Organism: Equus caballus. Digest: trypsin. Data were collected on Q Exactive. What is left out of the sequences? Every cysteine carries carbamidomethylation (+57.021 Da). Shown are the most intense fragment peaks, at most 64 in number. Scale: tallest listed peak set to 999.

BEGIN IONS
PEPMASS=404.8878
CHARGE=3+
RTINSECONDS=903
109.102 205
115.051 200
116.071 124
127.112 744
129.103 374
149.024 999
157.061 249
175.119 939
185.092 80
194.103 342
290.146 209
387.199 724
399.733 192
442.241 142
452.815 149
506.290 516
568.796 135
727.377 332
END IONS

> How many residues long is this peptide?
11 residues long.

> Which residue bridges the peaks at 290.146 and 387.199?
Here the gap is 97.053, a match for proline (P) with its residue mass of 97.053.

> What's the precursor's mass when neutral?
Subtract 1.00728 from the m/z and multiply the result by 3: 1211.642 Da.

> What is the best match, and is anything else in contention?
SNKRPSGVPDR
Probability: 0.99

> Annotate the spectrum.
* 175.119 = y1
* 290.146 = y2
* 387.199 = y3
* 194.103 = y3(2+)
* 442.241 = y8(2+)
* 506.290 = y9(2+)
* 185.092 = internal-PS

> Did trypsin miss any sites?
Yes; the enzyme missed 1, after K3.

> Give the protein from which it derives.
Immmunoglobulin lambda light chain variable region (IGL, A0A0A1E439), residues 72 to 82.

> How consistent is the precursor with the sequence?
The m/z should be 404.8863 in theory, so the error is +3.7 ppm.

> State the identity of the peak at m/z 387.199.
What appears at m/z 387.199 is y3, namely the last 3 residues (PDR), charge 1+.